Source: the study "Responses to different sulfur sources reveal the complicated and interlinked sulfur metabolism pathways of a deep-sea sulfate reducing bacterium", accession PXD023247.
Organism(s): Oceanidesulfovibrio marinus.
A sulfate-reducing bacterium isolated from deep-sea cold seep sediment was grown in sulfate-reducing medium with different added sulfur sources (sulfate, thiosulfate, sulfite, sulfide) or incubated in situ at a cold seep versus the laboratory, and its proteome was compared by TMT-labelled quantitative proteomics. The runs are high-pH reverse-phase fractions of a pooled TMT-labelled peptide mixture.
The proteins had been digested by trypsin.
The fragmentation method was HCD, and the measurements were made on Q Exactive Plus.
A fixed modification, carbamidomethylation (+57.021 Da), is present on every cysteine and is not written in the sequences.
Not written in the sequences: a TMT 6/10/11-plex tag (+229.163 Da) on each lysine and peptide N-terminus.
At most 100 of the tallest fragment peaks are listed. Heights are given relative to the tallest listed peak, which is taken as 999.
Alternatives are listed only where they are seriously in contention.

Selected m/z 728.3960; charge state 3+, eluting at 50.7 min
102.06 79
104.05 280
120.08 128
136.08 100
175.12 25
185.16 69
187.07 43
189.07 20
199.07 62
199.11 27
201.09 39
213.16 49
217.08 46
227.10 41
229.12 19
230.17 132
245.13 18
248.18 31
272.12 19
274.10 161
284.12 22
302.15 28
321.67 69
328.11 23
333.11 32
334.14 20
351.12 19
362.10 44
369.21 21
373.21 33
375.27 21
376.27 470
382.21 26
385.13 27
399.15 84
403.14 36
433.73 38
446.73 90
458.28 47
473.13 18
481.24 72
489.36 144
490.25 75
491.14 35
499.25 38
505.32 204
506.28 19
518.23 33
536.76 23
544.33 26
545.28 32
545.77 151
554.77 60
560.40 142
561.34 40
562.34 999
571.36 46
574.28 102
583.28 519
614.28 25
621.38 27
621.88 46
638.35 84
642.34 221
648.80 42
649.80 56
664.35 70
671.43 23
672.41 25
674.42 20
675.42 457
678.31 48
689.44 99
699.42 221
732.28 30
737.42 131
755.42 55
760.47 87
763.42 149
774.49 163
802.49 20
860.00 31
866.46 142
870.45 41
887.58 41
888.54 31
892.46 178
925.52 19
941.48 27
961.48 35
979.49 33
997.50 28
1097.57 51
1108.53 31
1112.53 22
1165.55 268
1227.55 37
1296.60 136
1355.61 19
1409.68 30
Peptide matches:
1. FEGTVESEGMLVLGEK	firm
PTMs: only the fixed ones
Formula: C91[13C]8H161N19[15N]2O31S
Calculated mass: 2182.1597 Da
Error: +3.0 ppm
Matched intensity: 52%
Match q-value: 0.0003
Source protein: Polymer-forming cytoskeletal protein (DQK91_09285, A0A6P1ZJG3)
Protein positions: 33-48
Observed mass: 2182.166 Da
Ions assigned: 102.06 is imm E, 104.05 is imm M, 120.08 is imm F, 185.16 is internal LV-CO, 187.07 is internal EG, 189.07 is internal GM, 199.07 is internal ES-H2O, 213.16 is internal LV, 217.08 is internal ES, 229.12 is internal VE, 230.17 is whole tag, 245.13 is internal ML, 274.10 is internal SEG, 302.15 is internal GML, 376.27 is y1, 403.14 is internal ESEG, 505.32 is y2, 506.28 is b2, 544.33 is y3-H2O, 562.34 is y3, 664.35 is b4, 675.42 is y4, 763.42 is b5, 774.49 is y5, 887.58 is y6, 892.46 is b6, 961.48 is b7-H2O, 979.49 is b7, 1108.53 is b8, 1165.55 is b9, 1296.60 is b10, 1409.68 is b11
Another precursor seems to contribute: GFGFVEMDDAGAAEAIK/3 at m/z 729.38, with 489.36 is y2, 560.40 is y3, 638.35 is b4, 689.44 is y4, 737.42 is b5, 760.47 is y5, 866.46 is b6, 888.54 is y7, 997.50 is b7, 1112.53 is b8, 1227.55 is b9, 1355.61 is b11